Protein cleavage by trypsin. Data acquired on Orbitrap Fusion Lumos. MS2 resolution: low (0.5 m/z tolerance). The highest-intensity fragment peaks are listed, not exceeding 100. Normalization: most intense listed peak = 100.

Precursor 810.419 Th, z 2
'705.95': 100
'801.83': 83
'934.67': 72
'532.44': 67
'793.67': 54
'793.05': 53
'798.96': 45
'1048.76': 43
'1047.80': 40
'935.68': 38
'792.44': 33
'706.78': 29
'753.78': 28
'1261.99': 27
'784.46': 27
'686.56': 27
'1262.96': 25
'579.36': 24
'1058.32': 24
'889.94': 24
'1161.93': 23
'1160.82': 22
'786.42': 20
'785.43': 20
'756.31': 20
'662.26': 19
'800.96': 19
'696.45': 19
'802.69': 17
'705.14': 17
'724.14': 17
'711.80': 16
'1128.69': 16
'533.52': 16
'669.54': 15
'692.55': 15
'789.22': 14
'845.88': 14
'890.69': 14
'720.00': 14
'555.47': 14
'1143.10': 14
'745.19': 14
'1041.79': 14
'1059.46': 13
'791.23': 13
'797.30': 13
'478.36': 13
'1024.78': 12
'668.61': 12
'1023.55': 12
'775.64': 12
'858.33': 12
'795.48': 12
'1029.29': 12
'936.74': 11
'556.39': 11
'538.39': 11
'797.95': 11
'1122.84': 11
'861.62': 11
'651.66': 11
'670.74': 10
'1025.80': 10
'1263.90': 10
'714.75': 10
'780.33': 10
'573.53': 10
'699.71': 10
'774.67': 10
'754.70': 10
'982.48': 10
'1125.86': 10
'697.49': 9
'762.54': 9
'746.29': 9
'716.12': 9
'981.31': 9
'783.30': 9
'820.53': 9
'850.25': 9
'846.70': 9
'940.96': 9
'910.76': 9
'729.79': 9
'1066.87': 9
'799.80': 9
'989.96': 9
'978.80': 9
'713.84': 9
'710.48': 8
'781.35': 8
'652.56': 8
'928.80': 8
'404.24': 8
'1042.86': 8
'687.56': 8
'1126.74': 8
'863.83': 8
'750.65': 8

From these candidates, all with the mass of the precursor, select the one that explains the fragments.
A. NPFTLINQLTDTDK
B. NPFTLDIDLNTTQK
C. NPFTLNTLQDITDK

A (NPFTLINQLTDTDK).

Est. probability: 0.99
Fragment matches: [(478.36, "y4"), (555.47, "b5-H2O"), (573.53, "b5"), (579.36, "y5"), (668.61, "b6-H2O"), (669.54, "b6-NH3"), (686.56, "b6"), (687.56, "b6 13C"), (692.55, "y6"), (801.83, "p-H2O^2"), (820.53, "y7"), (910.76, "b8-H2O"), (928.80, "b8"), (934.67, "y8"), (935.68, "y8 13C"), (1024.78, "b9-NH3"), (1025.80, "b9-NH3 13C"), (1041.79, "b9"), (1042.86, "b9 13C"), (1047.80, "y9"), (1160.82, "y10"), (1261.99, "y11"), (1262.96, "y11 13C")]